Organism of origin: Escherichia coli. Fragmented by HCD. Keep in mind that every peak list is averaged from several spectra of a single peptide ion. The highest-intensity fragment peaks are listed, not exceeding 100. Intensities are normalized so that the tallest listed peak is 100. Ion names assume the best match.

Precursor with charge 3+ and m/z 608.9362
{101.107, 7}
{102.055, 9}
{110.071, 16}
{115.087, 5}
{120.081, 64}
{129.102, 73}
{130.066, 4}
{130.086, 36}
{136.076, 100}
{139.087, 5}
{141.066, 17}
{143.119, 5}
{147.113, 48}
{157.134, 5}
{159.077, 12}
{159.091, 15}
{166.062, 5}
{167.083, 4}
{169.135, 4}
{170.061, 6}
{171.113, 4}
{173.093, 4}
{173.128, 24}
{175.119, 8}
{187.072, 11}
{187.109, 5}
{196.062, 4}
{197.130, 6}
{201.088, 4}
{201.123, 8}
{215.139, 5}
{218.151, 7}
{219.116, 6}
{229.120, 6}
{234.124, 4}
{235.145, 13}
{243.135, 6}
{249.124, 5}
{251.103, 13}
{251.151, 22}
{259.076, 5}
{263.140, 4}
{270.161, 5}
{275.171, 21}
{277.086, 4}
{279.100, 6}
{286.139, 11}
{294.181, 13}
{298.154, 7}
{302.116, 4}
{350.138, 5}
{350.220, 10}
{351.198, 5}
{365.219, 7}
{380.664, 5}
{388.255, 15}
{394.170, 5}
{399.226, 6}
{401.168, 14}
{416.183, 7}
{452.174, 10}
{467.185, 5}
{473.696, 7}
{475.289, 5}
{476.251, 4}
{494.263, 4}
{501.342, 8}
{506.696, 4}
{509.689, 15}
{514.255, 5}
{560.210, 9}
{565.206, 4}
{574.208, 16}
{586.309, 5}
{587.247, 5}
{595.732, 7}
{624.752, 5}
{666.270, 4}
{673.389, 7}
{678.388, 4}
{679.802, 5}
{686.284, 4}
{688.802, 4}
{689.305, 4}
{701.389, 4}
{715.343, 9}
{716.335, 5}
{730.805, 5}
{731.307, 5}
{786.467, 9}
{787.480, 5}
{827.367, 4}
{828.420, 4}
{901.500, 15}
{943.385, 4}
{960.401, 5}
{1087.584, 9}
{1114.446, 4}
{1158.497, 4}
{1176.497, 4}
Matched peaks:
- 147.11: y1 +K
- 294.18: y2 +F
- 365.22: y3 +A
- 494.26: y4 +E
- 678.39: y6 +AL
- 1176.50: y10
- 688.80: y12++ +SI
- 187.07: b2 +AD
- 350.14: b3 +Y
- 129.10: y1-H2O
- 130.09: y1-NH3
- 476.25: y4-H2O
- 679.80: y12-H2O++
- 159.08: a2
- 101.11: immonium K
- 102.06: immonium E
- 120.08: immonium F
- 136.08: immonium Y
- 689.31: y12++ iso1
Candidate peptides:
#1 ADYVSITDDEALEAFK + a potassium ion in place of a proton (+37.956 Da) (site open) [secure, 99%]